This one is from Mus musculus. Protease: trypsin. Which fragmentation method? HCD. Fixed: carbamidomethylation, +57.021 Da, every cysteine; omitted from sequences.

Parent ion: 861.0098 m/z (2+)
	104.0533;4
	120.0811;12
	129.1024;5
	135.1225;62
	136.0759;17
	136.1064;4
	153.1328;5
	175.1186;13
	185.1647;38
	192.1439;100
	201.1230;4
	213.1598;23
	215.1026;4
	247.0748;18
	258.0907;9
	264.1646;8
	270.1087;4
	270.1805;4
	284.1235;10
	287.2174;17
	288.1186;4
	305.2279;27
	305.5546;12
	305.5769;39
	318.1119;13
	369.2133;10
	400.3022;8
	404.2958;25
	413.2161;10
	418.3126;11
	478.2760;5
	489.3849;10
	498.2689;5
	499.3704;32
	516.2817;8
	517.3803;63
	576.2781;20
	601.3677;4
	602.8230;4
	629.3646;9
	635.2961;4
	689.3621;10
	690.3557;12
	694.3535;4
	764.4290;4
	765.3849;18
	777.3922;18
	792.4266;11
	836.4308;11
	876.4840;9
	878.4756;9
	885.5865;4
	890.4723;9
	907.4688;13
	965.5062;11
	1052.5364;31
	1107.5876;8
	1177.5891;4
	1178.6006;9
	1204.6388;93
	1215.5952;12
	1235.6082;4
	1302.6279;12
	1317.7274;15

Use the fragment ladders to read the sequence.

The neutral mass of the precursor (m/z 861.0098, 2+) is 1720.005 Da.

The y ions, taken from the C-terminus, build up from water plus a proton (19.018):
y1 153.1328: +134.1150 = K(+6.02)
y3 413.2161: +260.0833 = a gap that may be E + M (this step gives no order)
y4 576.2781: +163.0620 = Y
y5 689.3621: +113.0840 = L/I
y6 836.4308: +147.0687 = F
y7 907.4688: +71.0380 = A
y9 1107.5876: +200.1188 = a gap that may be L/I + S, or T + V (this step gives no order)
y10 1204.6388: +97.0512 = P
y11 1317.7274: +113.0886 = L/I
Taking the last y ion from MH+ leaves 403.28 = an open gap

b series from the N-terminal end, starting value H+ (1.007):
b2 213.1598: +212.1525 = a gap that may be L/I + V (this step gives no order)
b3 270.1805: +57.0207 = G
b4 404.2958: +134.1153 = K(+6.02)
b5 517.3803: +113.0845 = L/I
b(n) 885.5865: +368.2062 = an open gap

What the steps support is [gap 212.1525]GK(+6.02)LP[gap 200.1188]AFLY[gap 260.0833]K(+6.02); they leave the rest open. Any L could be I.

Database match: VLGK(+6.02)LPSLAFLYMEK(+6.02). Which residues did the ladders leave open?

212.1525 = VL (calculated 212.152)
200.1188 = SL (calculated 200.116)
260.0833 = ME (calculated 260.083)
Its calculated mass is 1720.004 Da, and the precursor gives 1720.005.

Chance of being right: 99%
Fragment ions: 192.1439 -> GK(+6.02) internal, 1204.6388 -> y10, 517.3803 -> b5, 135.1225 -> y1-H2O, 185.1647 -> a2, 499.3704 -> b5-H2O, 305.2279 -> LGK(+6.02) internal, 404.2958 -> b4, 213.1598 -> b2, 576.2781 -> y4, 136.0759 -> immonium Y, 1317.7274 -> y11, 907.4688 -> y7, 120.0811 -> immonium F, 836.4308 -> y6, 418.3126 -> LGK(+6.02)L internal, 369.2133 -> PSLA internal, 689.3621 -> y5, 413.2161 -> y3, 489.3849 -> a5, 629.3646 -> PSLAFL internal, 1107.5876 -> y9, 264.1646 -> y2-H2O, 516.2817 -> PSLAF internal, 153.1328 -> y1, 104.0533 -> immonium M, 602.8230 -> y10++, 885.5865 -> b9, 136.1064 -> y1-NH3, 270.1805 -> b3, 201.1230 -> SL internal